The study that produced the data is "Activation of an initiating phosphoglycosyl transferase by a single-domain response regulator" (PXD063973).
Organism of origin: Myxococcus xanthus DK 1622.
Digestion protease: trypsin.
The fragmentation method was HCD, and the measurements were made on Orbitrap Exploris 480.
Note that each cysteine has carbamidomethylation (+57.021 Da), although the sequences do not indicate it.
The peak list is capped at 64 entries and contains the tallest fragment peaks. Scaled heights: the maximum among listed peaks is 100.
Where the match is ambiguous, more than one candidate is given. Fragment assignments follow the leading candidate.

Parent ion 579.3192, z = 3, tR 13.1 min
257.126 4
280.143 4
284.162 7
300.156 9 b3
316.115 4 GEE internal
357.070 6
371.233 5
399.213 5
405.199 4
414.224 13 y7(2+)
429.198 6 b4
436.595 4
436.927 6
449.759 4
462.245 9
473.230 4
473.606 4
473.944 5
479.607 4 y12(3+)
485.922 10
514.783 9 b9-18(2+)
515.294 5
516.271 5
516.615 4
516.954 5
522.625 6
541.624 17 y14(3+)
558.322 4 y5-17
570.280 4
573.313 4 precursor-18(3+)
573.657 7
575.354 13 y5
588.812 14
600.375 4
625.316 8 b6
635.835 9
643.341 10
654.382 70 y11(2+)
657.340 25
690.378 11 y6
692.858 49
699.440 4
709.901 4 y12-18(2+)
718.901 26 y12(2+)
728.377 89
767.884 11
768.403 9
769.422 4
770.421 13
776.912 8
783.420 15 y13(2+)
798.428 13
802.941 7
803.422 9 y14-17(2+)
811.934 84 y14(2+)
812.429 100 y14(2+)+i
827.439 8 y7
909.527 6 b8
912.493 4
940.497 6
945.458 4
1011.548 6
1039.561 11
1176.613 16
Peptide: LGEEPVRKHDLSSLR, probability 0.99
Modifications: none
Formula: C74H126N24O24
Monoisotopic mass: 1734.9377 Da
Mass error: -1.1 ppm
Matched intensity: 50%
Bonds covered: 8 of 14
Source protein: Acetyl-coenzyme A synthetase (acsA, Q1D984)
Location: 380-394
Species: Myxococcus xanthus
Observed mass: 1734.936 Da
Stretches of unproven order: P5-V6, R7-K8, L11-R15